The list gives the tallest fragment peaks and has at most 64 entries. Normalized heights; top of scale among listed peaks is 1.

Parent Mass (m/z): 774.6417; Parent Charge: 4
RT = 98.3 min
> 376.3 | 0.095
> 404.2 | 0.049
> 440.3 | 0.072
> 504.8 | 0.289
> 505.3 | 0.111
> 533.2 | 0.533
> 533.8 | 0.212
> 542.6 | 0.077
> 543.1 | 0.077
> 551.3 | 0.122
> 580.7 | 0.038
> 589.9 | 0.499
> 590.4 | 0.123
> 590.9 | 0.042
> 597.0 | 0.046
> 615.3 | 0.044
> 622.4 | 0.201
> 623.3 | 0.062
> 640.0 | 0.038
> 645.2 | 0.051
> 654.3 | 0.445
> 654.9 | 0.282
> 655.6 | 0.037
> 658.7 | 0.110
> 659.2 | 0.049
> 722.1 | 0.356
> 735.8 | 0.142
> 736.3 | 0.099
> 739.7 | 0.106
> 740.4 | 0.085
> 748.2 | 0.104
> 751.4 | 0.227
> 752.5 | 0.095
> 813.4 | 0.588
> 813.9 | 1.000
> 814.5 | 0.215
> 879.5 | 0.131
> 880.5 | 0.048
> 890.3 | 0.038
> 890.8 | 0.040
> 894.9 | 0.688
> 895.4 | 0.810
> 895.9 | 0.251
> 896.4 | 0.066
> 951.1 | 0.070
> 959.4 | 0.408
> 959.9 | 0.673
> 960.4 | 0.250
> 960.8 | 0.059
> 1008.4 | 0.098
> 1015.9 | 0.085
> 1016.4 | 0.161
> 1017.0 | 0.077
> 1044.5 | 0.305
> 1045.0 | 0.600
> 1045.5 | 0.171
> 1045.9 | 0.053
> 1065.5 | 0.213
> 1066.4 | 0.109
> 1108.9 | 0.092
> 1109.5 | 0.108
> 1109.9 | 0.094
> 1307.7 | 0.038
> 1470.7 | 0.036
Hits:
1) [+304.2071]-VFAEQEGLEYPLVSDFWPHGEVSR (almost certain, 99%)
Modifications: a TMTpro tag on the N-terminus
Molecular formula: C137[13C]7H208N32[15N]2O42
Precursor mass error: +0.5 ppm
Explained intensity: 55%
Bonds covered: 12 of 23
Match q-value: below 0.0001
Protein match: Alkyl hydroperoxide reductase E (KY5_2445c, A0A291Q7J0)
Protein positions: 83-106
Neutral mass: 3094.538 Da
Peaks accounted for:
> 376.3 | 0.095 <a1 or b4++>
> 404.2 | 0.049 <b1>
> 440.3 | 0.072 <n/a>
> 504.8 | 0.289 <n/a>
> 505.3 | 0.111 <n/a>
> 533.2 | 0.533 <b2-H2O or b7++>
> 533.8 | 0.212 <n/a>
> 542.6 | 0.077 <y14+++>
> 543.1 | 0.077 <n/a>
> 551.3 | 0.122 <b2>
> 580.7 | 0.038 <n/a>
> 589.9 | 0.499 <b8++>
> 590.4 | 0.123 <n/a>
> 590.9 | 0.042 <n/a>
> 597.0 | 0.046 <y15+++>
> 615.3 | 0.044 <y10++>
> 622.4 | 0.201 <b3>
> 623.3 | 0.062 <b3 iso1>
> 640.0 | 0.038 <y16+++>
> 645.2 | 0.051 <n/a>
> 654.3 | 0.445 <b9++>
> 654.9 | 0.282 <n/a>
> 655.6 | 0.037 <n/a>
> 658.7 | 0.110 <n/a>
> 659.2 | 0.049 <n/a>
> 722.1 | 0.356 <n/a>
> 735.8 | 0.142 <b10++>
> 736.3 | 0.099 <n/a>
> 739.7 | 0.106 <y19+++>
> 740.4 | 0.085 <n/a>
> 748.2 | 0.104 <n/a>
> 751.4 | 0.227 <b4>
> 752.5 | 0.095 <b4 iso1>
> 813.4 | 0.588 <n/a>
> 813.9 | 1.000 <y14++>
> 814.5 | 0.215 <n/a>
> 879.5 | 0.131 <b5>
> 880.5 | 0.048 <b5 iso1>
> 890.3 | 0.038 <n/a>
> 890.8 | 0.040 <b13++>
> 894.9 | 0.688 <n/a>
> 895.4 | 0.810 <y15++>
> 895.9 | 0.251 <n/a>
> 896.4 | 0.066 <n/a>
> 951.1 | 0.070 <n/a>
> 959.4 | 0.408 <n/a>
> 959.9 | 0.673 <y16++>
> 960.4 | 0.250 <n/a>
> 960.8 | 0.059 <n/a>
> 1008.4 | 0.098 <b6>
> 1015.9 | 0.085 <n/a>
> 1016.4 | 0.161 <y17++>
> 1017.0 | 0.077 <n/a>
> 1044.5 | 0.305 <n/a>
> 1045.0 | 0.600 <y18++>
> 1045.5 | 0.171 <n/a>
> 1045.9 | 0.053 <n/a>
> 1065.5 | 0.213 <b7>
> 1066.4 | 0.109 <b7 iso1>
> 1108.9 | 0.092 <n/a>
> 1109.5 | 0.108 <y19++>
> 1109.9 | 0.094 <n/a>
> 1307.7 | 0.038 <b9>
> 1470.7 | 0.036 <b10>

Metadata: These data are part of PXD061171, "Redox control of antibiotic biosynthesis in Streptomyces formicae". Biological source: Streptomyces formicae. Recorded for this sample: material: whole-cell biomass; medium: SFM agar; time: 5 days growth. Peptides were generated by digestion with trypsin. Spectra were recorded on Orbitrap Eclipse using CID fragmentation. The fragment scans are low resolution (about ±0.5 m/z).